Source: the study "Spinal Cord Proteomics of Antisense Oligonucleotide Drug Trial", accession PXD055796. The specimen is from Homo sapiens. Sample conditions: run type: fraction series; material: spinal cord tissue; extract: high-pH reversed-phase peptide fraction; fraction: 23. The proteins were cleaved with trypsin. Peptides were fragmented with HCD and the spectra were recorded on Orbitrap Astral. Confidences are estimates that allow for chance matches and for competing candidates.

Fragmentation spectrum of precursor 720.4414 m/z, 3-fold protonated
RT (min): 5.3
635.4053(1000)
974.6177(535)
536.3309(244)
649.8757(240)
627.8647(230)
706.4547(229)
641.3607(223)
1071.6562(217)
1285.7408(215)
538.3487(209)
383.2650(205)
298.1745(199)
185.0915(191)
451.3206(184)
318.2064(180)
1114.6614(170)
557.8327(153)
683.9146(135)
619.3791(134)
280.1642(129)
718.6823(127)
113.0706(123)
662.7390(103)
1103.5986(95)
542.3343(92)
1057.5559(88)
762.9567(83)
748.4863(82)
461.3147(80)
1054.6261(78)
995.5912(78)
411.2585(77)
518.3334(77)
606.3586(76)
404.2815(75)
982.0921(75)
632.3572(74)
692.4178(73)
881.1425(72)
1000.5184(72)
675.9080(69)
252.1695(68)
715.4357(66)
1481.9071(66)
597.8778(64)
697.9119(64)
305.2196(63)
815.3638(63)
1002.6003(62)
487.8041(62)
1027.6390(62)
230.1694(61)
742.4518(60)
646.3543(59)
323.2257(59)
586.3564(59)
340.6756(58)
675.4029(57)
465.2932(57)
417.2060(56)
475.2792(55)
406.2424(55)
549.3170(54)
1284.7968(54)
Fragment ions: int(PSI-H2O) (280.1642) | int(PSI) (298.1745) | y3++ (318.2064) | int(PSIL) (411.2585) | y1+ (451.3206) | b1+ (461.3147) | y2+ (538.3487) | b8-NH3++ (549.3170) | b8++ (557.8327) | b9++ (606.3586) | y3+ (635.4053) | b10-NH3++ (641.3607) | b10++ (649.8757) | b11-NH3++ (697.9119) | y4+ (748.4863) | b12++ (762.9567) | y7-H2O+ (1027.6390) | b8+ (1114.6614)
Top candidate: (+304.21)-RPAVASAR(+0.98)PSILPSK(+304.21) (leaning)